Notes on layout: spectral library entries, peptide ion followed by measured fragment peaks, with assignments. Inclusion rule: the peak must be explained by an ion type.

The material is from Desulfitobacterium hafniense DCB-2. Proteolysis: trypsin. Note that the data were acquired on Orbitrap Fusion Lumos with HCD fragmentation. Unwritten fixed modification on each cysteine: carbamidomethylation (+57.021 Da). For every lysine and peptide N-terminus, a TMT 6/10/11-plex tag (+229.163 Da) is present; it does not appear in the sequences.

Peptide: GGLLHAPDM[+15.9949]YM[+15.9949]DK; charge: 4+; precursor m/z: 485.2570
110.072 69 immonium H
136.077 49 immonium Y
181.110 6 int HA-CO
185.094 3 int PD-CO
209.105 10 int HA
213.089 16 int PD
230.172 41 whole tag
263.072 3 int DM[+15.9949]
284.127 8 int APD
316.221 3 a2
344.216 16 b2
354.227 53 b5²⁺
360.126 17 int PDM[+15.9949]
376.279 54 y1
389.746 39 b6²⁺
421.187 3 int HAPD
429.306 26 a3
431.163 4 int APDM[+15.9949]
457.302 63 b3
473.297 4 y2-H2O
491.307 62 y2
495.787 54 b8²⁺
542.392 13 a4
569.305 17 b9²⁺
570.386 100 b4
574.345 21 y3-CH4SO
638.343 6 y3
679.452 9 a5
707.446 27 b5
737.409 9 y4-CH4SO
750.489 3 a6
778.484 22 b6
Match confidence: 99%